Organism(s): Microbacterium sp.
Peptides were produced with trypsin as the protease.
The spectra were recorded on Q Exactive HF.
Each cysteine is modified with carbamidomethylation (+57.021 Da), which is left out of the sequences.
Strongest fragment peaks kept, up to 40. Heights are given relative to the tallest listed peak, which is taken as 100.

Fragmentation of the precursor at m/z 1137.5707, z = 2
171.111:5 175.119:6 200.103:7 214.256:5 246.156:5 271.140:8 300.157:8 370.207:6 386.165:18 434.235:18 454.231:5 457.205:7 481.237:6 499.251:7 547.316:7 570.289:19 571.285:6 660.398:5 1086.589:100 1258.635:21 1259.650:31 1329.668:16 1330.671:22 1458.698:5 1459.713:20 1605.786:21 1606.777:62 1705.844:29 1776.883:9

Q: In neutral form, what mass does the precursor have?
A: (m/z − 1.00728) × 2 = 2273.127 Da.

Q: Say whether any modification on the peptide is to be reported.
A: No, nothing to report.

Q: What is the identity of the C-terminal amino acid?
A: That is arginine (R).

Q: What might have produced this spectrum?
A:
#1 ALDAGAAVFEAGDPNAGSILSTAR, confident

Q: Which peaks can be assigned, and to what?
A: 171.111 [internal-AV], 175.119 [y1+], 200.103 [internal-AGA], 246.156 [y2+], 271.140 [internal-AGAA], 300.157 [b3+], 434.235 [y4+], 481.237 [b6-H2O+], 499.251 [b6+], 547.316 [y5+], 570.289 [b7+], 660.398 [y6+], 1086.589 [y11+], 1258.635 [y13+], 1329.668 [y14+], 1330.671 [y14+ isotope], 1458.698 [y15+], 1605.786 [y16+]

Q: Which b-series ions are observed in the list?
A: b3, b6 and b7.

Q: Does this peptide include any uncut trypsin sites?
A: No missed cleavages.